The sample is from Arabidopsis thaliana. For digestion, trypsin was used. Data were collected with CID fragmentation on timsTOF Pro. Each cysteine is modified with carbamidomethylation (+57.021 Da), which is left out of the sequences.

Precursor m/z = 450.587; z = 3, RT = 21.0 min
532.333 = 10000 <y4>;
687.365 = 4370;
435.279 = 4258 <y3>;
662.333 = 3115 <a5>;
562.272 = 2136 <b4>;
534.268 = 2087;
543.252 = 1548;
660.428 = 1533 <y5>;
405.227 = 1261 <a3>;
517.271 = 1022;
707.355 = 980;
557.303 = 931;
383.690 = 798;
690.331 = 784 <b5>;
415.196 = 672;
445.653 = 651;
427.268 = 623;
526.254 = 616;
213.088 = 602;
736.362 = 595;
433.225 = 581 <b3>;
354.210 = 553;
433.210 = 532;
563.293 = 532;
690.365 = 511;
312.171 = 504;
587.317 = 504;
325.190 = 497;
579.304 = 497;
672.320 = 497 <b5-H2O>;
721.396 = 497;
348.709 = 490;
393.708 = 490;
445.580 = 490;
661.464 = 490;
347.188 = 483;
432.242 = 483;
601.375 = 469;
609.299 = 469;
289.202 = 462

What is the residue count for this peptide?
Number of residues: 10.

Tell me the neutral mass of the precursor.
1348.739 Da = 3 × (m/z − 1.00728).

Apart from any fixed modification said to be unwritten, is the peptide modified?
Nope.

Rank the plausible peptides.
FREEQKPLFR
Certainty: 90%

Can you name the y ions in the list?
y3, y4 and y5.

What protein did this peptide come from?
Uncharacterized protein (At3g57990, A0A384LI97), residues 7 to 16; the same sequence is also encoded elsewhere (other genes: 2).